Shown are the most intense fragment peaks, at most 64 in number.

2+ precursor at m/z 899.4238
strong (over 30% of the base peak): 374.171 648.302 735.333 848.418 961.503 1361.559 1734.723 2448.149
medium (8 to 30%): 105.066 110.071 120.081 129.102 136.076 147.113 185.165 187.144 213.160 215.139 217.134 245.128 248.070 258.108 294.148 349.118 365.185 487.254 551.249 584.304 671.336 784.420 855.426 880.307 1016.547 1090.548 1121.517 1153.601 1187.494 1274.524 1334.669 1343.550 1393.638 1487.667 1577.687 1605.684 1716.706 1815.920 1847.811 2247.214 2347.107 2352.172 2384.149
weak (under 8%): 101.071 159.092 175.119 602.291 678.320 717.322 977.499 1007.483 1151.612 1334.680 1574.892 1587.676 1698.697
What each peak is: 147.11 y1; 678.32 y6; 1007.48 y9; 1121.52 y10; 215.14 b2; 129.10 y1-H2O; 187.14 a2; 120.08 immonium F
Leading candidate: TLEDAFNSLEGVTC[Carbamidomethyl]NK (fairly confident, 90%)
PTMs: carbamidomethylation on C14 | Monoisotopic mass: 1796.8251 Da | Precursor mass error: +4.4 ppm | Explained intensity: 10% | Backbone bonds with an ion: 5 of 15 | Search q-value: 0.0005 | Source protein: alanine transaminase (LOC107788950, A0A1S3ZP91) | Residues: 440-455 | Measured neutral mass: 1796.833 Da | Order not fixed by the main ion series: T1-L2, E3-F6, S8-E10, G11-N15

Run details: Sample species: Nicotiana benthamiana. Conditions of this sample: material: leaf nuclear fractions and isolated Cajal bodies; extract: fluorescence-activated sorted nuclei and particles, crosslink reversed; method: label-free, Orbitrap Exploris 480, top20 HCD; pooled peak list. The protein sample was treated with trypsin for digestion. Note that fragments of known charge are reported as if singly charged.